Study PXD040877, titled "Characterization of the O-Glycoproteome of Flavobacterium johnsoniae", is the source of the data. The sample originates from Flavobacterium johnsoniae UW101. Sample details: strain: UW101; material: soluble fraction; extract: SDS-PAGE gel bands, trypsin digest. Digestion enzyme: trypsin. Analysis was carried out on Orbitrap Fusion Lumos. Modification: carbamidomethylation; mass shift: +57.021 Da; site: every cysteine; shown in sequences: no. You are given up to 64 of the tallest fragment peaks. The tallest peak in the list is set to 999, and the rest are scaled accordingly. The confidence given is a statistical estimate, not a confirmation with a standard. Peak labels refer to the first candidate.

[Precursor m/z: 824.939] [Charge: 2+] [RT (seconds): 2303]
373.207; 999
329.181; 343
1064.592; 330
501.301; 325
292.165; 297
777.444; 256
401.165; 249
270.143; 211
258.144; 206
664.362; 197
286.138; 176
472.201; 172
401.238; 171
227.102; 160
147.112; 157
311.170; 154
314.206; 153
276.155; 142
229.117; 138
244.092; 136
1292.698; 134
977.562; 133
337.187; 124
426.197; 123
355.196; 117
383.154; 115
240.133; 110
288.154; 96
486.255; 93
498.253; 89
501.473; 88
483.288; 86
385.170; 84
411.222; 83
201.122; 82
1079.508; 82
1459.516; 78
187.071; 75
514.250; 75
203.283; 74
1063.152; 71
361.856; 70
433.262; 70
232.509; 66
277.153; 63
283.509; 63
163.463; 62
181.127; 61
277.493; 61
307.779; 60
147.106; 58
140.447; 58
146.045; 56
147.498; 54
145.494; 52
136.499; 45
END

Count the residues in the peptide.
It contains 15 residues.

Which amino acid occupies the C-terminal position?
K = lysine.

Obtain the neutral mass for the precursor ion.
1647.863 Da, found by subtracting 1.00728 from the m/z and multiplying the difference by 2.

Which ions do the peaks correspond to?
y1 +K	147.112
y2 +E	276.155
y3 +P	373.207
y4 +K	501.301
y5 +Y	664.362
y6 +L	777.444
y8 +SI	977.562
y9 +S	1064.592
y11 +DL	1292.698
b2 +AN[Deamidated]	187.071
b3 +G	244.092
b5 +LD	472.201
y2-H2O	258.144
y3-H2O	355.196
y4-H2O	483.288
internal-LS	201.122
internal-PE	227.102
internal-LD	229.117
internal-LSS-H2O	270.143
internal-LY	277.153
internal-N[Deamidated]GL	286.138
internal-LSS	288.154
internal-YK	292.165
internal-SIL	314.206
internal-N[Deamidated]GLD	401.165
internal-LSSI	401.238

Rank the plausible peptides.
AN[Deamidated]GLDLSSILYKPEK, high, 95%

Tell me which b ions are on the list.
b2, b3 and b5.

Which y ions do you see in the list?
y1, y2, y3, y4, y5, y6, y8, y9 and y11.

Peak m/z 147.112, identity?
m/z 147.112 is y1: the last residue (K), charge 1+.

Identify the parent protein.
Glutamate synthase [NADPH] large chain (Fjoh_2161, A5FHX7), residues 1215 to 1229.